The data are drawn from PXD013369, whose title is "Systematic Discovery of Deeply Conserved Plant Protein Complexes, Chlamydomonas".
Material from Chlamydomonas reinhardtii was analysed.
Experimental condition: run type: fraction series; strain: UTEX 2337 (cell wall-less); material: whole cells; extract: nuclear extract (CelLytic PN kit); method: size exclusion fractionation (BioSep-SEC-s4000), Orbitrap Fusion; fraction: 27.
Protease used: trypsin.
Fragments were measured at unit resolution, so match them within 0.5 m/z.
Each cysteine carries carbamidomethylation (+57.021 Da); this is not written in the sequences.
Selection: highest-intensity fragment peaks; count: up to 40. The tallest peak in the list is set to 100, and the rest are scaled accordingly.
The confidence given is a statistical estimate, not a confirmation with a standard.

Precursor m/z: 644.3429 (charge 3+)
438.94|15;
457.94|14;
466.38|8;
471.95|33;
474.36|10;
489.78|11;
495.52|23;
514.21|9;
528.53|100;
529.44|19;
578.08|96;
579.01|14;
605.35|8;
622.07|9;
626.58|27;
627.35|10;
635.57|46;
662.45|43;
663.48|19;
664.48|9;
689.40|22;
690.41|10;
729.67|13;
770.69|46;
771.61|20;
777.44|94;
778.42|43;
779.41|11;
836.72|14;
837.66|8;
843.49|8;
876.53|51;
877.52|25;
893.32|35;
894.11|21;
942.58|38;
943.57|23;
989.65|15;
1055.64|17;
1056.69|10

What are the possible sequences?
KGPAFGMPGVLVDGMDVLK (confidence 0.99)

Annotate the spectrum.
528.53 is b11(2+) | 578.08 is b12(2+) | 777.44 is y7 | 876.53 is y8 | 635.57 is b13(2+) | 662.45 is y6 | 778.42 is y7 13C | 942.58 is b10 | 893.32 is b18(2+) | 471.95 is b10(2+) | 626.58 is b13-18(2+) | 877.52 is y8 13C | 495.52 is y9(2+) | 943.57 is b10 13C | 689.40 is b7 | 663.48 is y6 13C | 1055.64 is b11 | 438.94 is y8(2+) | 989.65 is y9 | 836.72 is b17(2+) | 729.67 is b15(2+) | 1056.69 is b11 13C | 690.41 is b7 13C | 474.36 is y4 | 622.07 is y12(2+) | 843.49 is b9 | 605.35 is y5

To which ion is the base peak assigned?
The peak at m/z 528.53 comes from b11(2+), that is, the first 11 residues (KGPAFGMPGVL), charge 2+.